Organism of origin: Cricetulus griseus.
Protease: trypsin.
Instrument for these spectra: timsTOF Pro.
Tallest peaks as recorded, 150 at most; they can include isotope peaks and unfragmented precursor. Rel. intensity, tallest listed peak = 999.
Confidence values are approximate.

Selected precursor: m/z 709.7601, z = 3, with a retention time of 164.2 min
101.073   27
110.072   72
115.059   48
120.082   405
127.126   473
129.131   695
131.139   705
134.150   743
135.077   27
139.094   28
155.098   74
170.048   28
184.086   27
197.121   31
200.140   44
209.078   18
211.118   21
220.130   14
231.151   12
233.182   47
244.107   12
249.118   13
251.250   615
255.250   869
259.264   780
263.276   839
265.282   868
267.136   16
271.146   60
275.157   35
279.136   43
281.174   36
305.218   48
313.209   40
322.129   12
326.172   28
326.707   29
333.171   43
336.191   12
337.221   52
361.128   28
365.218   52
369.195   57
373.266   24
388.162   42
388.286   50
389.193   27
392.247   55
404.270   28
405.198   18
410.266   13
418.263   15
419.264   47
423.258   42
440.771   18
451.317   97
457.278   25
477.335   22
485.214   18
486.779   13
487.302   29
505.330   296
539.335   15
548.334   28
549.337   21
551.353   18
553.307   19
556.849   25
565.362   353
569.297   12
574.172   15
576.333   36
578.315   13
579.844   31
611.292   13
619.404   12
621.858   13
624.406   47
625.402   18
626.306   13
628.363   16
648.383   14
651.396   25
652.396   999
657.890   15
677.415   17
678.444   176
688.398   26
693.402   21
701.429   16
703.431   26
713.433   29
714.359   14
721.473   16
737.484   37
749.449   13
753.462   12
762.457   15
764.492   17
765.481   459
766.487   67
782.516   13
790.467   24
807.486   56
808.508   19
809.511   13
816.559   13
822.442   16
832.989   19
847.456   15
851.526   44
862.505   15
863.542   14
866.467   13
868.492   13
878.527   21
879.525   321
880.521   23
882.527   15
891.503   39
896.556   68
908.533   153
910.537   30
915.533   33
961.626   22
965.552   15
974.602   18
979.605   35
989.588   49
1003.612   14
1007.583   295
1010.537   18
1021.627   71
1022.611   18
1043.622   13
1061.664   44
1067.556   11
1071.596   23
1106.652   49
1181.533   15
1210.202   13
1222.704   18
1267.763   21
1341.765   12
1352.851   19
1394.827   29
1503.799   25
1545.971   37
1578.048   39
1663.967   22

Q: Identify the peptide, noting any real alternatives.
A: (+304.21)-SIFLNQVLTEINK(+304.21)
Match confidence: 0.99

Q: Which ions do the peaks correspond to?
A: 120.082: imm. F, 127.126: reporter ion, 129.131: reporter ion, 131.139: reporter ion, 134.150: reporter ion, 392.247: b_1, 451.317: y_1, 477.335: a_2, 505.330: b_2, 548.334: y_2-17, 549.337: y_2-17 iso1, 565.362: y_2, 624.406: a_3, 652.396: b_3, 678.444: y_3, 737.484: a_4, 765.481: b_4, 766.487: b_4 iso1, 790.467: y_4-17, 807.486: y_4, 851.526: a_5, 862.505: b_5-17, 879.525: b_5, 880.521: b_5 iso1, 891.503: y_5-17, 908.533: y_5, 989.588: b_6-18, 1003.612: y_6-18, 1007.583: b_6, 1021.627: y_6, 1106.652: b_7